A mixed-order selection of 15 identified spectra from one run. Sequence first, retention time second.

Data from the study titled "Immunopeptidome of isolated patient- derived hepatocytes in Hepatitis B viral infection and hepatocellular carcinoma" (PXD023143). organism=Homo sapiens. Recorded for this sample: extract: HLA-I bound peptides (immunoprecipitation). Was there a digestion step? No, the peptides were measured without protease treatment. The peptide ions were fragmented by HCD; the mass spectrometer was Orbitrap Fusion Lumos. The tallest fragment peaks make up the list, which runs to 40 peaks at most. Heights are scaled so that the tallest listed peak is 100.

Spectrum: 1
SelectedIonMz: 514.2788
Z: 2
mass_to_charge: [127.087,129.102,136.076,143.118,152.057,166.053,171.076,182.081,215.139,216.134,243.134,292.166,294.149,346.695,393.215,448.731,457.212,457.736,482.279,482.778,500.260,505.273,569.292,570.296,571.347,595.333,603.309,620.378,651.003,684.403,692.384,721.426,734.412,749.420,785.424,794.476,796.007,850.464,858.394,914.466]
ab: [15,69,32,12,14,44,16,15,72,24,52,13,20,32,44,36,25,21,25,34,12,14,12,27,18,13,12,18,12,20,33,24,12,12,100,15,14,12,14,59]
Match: IESKIYKM(+15.99)
Estimated probability: 99%
Peaks accounted for: Y immonium 136.076; y1 166.053; a2 215.139; internal-SK 216.134; b2 243.134; internal-YK 292.166; y2 294.149; y6²⁺ 393.215; y7-H2O²⁺ 448.731; y3 457.212; y7²⁺ 457.736; prec-CH4SO²⁺ 482.279; prec-H2O²⁺ 505.273; y4 570.296; b5 571.347; y6-CH4SO 721.426; b6 734.412; y6 785.424; y7-CH4SO 850.464; y7 914.466
RT (min): 27.8

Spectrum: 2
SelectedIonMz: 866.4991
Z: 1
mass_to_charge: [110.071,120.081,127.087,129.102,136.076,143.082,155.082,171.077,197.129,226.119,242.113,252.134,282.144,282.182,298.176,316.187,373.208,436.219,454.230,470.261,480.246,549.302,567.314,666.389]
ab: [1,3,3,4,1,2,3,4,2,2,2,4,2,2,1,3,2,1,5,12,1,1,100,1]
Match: VTVPPGPSL
Estimated probability: 99%
Peaks accounted for: internal-PG-CO 127.087; internal-PG 155.082; internal-VP 197.129; internal-GPS 242.113; internal-PPG 252.134; y3-H2O 298.176; y3 316.187; y4 373.208; internal-PPGPS 436.219; y5 470.261; y6-H2O 549.302; y6 567.314
RT (min): 62.1

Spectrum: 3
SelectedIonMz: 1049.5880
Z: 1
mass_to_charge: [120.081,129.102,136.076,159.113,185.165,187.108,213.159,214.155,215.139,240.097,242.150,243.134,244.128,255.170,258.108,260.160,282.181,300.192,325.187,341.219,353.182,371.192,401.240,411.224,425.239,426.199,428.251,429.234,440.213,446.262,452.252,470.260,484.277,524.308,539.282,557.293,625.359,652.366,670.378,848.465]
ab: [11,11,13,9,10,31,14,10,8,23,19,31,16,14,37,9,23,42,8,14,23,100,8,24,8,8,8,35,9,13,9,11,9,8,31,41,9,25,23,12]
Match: SVIEQIVYV
Estimated probability: 99%
Peaks accounted for: Y immonium 136.076; a2 159.113; b2 187.108; b3 300.192; internal-QIV 341.219; internal-IEQ-H2O 353.182; internal-IEQ 371.192; a4 401.240; b4-H2O 411.224; b4 429.234; internal-VIEQ 470.260; internal-IEQI 484.277; b5-H2O 539.282; b5 557.293; b6-H2O 652.366; b6 670.378
RT (min): 81.8

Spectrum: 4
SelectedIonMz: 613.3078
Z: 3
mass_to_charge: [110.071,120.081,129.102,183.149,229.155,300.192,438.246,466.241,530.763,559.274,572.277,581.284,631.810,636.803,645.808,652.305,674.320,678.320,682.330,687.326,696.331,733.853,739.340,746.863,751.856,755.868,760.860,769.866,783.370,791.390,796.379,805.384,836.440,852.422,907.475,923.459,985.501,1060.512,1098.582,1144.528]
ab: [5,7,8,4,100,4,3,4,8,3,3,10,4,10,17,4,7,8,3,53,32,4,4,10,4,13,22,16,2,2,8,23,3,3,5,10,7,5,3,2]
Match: TGLGHDASIAHTETFAPI
Estimated probability: 99%
Peaks accounted for: H immonium 110.071; F immonium 120.081; y2 229.155; y3 300.192; a5 438.246; b5 466.241; b11²⁺ 530.763; b12-H2O²⁺ 572.277; b12²⁺ 581.284; b13-H2O²⁺ 636.803; b13²⁺ 645.808; b7 652.305; b14-H2O²⁺ 687.326; b14²⁺ 696.331; b8 739.340; b15-H2O²⁺ 760.860; b15²⁺ 769.866; b16-H2O²⁺ 796.379; b16²⁺ 805.384; b9 852.422; b10 923.459; b11 1060.512
RT (min): 61.3

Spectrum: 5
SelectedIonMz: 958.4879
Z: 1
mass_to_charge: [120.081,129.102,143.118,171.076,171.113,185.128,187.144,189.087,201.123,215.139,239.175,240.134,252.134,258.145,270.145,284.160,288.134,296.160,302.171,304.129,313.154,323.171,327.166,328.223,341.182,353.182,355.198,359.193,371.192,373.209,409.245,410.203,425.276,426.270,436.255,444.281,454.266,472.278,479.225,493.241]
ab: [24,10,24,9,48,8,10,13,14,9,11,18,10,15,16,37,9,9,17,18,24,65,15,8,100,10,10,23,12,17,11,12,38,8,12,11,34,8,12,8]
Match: AVSTISSFF
Estimated probability: 99%
Peaks accounted for: F immonium 120.081; a2 143.118; b2 171.113; b3 258.145; internal-STI-H2O 284.160; internal-STI 302.171; y2 313.154; b4-H2O 341.182; b4 359.193; a5 444.281; b5-H2O 454.266; b5 472.278
RT (min): 85.6

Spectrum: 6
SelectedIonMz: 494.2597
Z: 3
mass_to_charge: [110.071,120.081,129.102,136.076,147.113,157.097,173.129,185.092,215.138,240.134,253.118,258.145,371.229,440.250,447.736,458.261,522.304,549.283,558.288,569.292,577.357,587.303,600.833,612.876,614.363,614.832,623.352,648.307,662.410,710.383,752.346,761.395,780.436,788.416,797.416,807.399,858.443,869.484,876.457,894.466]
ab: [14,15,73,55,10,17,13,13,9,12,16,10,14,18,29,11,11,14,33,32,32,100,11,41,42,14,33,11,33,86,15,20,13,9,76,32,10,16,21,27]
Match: KELSEPSSTRIYA
Estimated probability: 99%
Peaks accounted for: Y immonium 136.076; internal-PS-CO 157.097; internal-PS 185.092; b2-H2O 240.134; y2 253.118; b2 258.145; b3 371.229; b4-H2O 440.250; y8²⁺ 447.736; b4 458.261; y4 522.304; b10-H2O²⁺ 549.283; b10²⁺ 558.288; b5-H2O 569.292; b5 587.303; b11²⁺ 614.832; y5 623.352; y6 710.383; y7 797.416; y8-H2O 876.457; y8 894.466
RT (min): 40.2

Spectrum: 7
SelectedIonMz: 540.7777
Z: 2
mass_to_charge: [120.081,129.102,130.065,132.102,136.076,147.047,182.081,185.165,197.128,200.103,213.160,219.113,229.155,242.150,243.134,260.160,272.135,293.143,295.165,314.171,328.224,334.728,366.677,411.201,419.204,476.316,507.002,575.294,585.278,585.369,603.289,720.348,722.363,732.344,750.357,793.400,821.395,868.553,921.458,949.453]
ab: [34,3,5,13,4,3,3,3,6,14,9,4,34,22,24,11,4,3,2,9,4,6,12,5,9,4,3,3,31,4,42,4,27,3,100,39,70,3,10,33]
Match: RDFPSFAQL
Estimated probability: 99%
Peaks accounted for: F immonium 120.081; y1 132.102; internal-AQ 200.103; internal-FA 219.113; y2-H2O 242.150; y2-NH3 243.134; y2 260.160; b2 272.135; b5-H2O²⁺ 293.143; y3-NH3 314.171; b6-H2O²⁺ 366.677; b7²⁺ 411.201; b3 419.204; a5 575.294; b5-H2O 585.278; b5 603.289; a6 722.363; b6-H2O 732.344; b6 750.357; a7 793.400; b7 821.395; a8 921.458; b8 949.453
RT (min): 72.2

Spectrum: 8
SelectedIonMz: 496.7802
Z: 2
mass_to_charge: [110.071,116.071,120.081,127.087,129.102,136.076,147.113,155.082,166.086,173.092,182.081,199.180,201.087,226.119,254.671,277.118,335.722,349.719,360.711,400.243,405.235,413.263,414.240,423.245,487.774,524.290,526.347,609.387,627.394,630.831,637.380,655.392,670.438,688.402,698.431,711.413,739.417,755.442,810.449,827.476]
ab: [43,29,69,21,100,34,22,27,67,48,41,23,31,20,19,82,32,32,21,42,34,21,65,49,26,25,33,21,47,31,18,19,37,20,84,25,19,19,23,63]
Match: RQKLTAEF
Estimated probability: 99%
Peaks accounted for: F immonium 120.081; internal-TA-H2O 155.082; y1 166.086; internal-TA 173.092; internal-AE 201.087; b4-H2O²⁺ 254.671; y2-H2O 277.118; b6²⁺ 349.719; b7-H2O²⁺ 405.235; b3 413.263; b7²⁺ 414.240; prec-H2O²⁺ 487.774; b4 526.347; b5-H2O 609.387; b5 627.394; a6 670.438; b6 698.431; b7-NH3 810.449; b7 827.476
RT (min): 40.0

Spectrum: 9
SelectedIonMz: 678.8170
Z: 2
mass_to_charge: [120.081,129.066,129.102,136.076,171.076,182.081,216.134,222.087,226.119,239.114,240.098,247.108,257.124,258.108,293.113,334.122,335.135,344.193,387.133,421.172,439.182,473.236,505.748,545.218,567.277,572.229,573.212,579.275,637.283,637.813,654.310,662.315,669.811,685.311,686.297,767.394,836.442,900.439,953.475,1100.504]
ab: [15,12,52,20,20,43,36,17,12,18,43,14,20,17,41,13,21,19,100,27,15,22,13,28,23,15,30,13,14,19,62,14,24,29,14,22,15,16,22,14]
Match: QQM(+15.99)WISKQEY
Estimated probability: 99%
Peaks accounted for: Y immonium 136.076; y1 182.081; internal-SK 216.134; b2-H2O 239.114; b2-NH3 240.098; b2 257.124; internal-QE 258.108; y2-H2O 293.113; internal-M(+15.99)W 334.122; internal-SKQ 344.193; b3-NH3 387.133; y3-H2O 421.172; y3 439.182; internal-SKQE 473.236; y4 567.277; b4-H2O 572.229; b4-NH3 573.212; b9-H2O²⁺ 579.275; y5-NH3 637.283; y5 654.310; prec-H2O²⁺ 669.811; b5-H2O 685.311; b5-NH3 686.297; y6 767.394; b7-H2O 900.439; y7 953.475; y8 1100.504
RT (min): 48.0

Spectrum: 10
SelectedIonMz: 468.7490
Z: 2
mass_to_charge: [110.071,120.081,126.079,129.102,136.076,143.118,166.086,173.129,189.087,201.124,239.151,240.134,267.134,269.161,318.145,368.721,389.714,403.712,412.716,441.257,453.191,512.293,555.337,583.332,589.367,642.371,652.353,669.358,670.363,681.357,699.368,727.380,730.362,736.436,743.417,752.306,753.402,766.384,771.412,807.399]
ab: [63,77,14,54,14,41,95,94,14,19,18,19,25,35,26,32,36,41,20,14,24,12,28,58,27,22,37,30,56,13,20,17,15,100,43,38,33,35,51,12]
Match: GLNRAASTF
Estimated probability: 99%
Peaks accounted for: F immonium 120.081; a2 143.118; y1 166.086; y2 267.134; b4 441.257; b5 512.293; a6 555.337; b6 583.332; a7 642.371; b7 670.363; a8 743.417; b8-H2O 753.402; y7 766.384; b8 771.412
RT (min): 41.1

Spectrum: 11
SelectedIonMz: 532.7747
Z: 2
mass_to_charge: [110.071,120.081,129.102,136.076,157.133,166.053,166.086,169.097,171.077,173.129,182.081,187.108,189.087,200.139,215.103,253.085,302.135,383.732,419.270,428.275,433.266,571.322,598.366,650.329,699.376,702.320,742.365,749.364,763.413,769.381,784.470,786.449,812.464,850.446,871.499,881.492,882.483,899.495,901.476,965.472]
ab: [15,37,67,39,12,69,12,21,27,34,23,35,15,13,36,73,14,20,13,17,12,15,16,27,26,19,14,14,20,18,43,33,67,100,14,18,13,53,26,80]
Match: VDSLRQLSM(+15.99)
Estimated probability: 99%
Peaks accounted for: y1 166.053; a2 187.108; y2-CH4SO 189.087; b2 215.103; y2 253.085; b3 302.135; b5 571.322; y5 650.329; b6 699.376; y6 763.413; a7 784.470; y7-CH4SO 786.449; b7 812.464; y7 850.446; a8 871.499; b8-H2O 881.492; b8 899.495; y8-CH4SO 901.476; y8 965.472
RT (min): 43.2

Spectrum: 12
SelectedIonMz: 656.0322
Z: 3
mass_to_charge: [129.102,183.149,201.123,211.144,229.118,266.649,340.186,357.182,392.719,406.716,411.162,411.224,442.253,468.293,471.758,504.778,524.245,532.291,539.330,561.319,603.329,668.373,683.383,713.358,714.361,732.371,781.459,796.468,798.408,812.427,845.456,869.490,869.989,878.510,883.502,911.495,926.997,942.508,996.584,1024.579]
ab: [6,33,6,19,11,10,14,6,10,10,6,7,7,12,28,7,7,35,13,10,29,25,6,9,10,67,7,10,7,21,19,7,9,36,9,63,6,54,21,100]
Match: LDVDNRVVLPIEAPIRM(+15.99)
Estimated probability: 99%
Peaks accounted for: internal-LP-CO 183.149; a2 201.123; internal-LP 211.144; b2 229.118; y4²⁺ 266.649; internal-PIE 340.186; b6²⁺ 357.182; b7²⁺ 406.716; internal-PIEA 411.224; y4-CH4SO 468.293; y8²⁺ 471.758; y4 532.291; y5-CH4SO 539.330; b10²⁺ 561.319; y5 603.329; y6-CH4SO 668.373; b6 713.358; y6-H2O 714.361; y6 732.371; y7-CH4SO 781.459; b7 812.427; y7 845.456; y15²⁺ 869.490; y15²⁺+i 869.989; y8-CH4SO 878.510; a8 883.502; b8 911.495; y16²⁺ 926.997; y8 942.508; a9 996.584; b9 1024.579
RT (min): 72.4

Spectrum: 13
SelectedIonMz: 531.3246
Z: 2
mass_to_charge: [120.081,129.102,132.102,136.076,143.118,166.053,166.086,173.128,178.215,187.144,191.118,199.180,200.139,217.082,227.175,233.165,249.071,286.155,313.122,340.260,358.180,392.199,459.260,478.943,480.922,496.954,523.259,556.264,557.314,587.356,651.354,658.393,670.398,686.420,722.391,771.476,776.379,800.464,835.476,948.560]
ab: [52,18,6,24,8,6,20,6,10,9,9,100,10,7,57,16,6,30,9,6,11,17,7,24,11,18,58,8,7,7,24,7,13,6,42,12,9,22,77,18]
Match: ILIAKPIM(+15.99)F
Estimated probability: 99%
Peaks accounted for: F immonium 120.081; y1 166.086; a2 199.180; internal-AK 200.139; b2 227.175; y2 313.122; b3 340.260; internal-PIM(+15.99) 358.180; y4-CH4SO 459.260; y4 523.259; y5-CH4SO 587.356; y5 651.354; y6-CH4SO 658.393; y6 722.391; y7-CH4SO 771.476; y7 835.476; y8 948.560
RT (min): 73.6

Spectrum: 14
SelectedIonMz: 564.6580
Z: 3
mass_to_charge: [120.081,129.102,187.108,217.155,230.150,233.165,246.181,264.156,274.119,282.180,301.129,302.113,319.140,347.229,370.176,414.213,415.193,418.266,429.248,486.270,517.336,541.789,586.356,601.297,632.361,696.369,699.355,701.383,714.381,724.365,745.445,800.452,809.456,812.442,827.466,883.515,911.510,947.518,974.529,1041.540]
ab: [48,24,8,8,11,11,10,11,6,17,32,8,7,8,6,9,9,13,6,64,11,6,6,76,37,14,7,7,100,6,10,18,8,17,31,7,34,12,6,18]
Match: VSKTLGVDFIDVATKV
Estimated probability: 99%
Peaks accounted for: F immonium 120.081; b2 187.108; y2 246.181; y3 347.229; y4 418.266; y5 517.336; b6 586.356; y6 632.361; y7 745.445; b8 800.452; b9 947.518
RT (min): 76.3

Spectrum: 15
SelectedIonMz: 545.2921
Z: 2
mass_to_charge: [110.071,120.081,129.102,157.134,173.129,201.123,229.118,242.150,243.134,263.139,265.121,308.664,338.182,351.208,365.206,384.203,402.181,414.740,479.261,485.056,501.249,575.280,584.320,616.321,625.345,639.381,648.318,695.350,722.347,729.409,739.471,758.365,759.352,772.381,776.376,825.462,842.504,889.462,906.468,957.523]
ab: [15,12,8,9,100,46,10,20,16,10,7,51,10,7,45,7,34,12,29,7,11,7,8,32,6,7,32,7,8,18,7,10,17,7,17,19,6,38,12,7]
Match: SILQFVHM(+15.99)V
Estimated probability: 99%
Peaks accounted for: H immonium 110.071; F immonium 120.081; a2 173.129; b2 201.123; internal-LQ 242.150; y2 265.121; y3-CH4SO 338.182; internal-FVH 384.203; y3 402.181; y4 501.249; y5-CH4SO 584.320; y5 648.318; y6-NH3 759.352; y6 776.376; b7 825.462; y7 889.462
RT (min): 75.0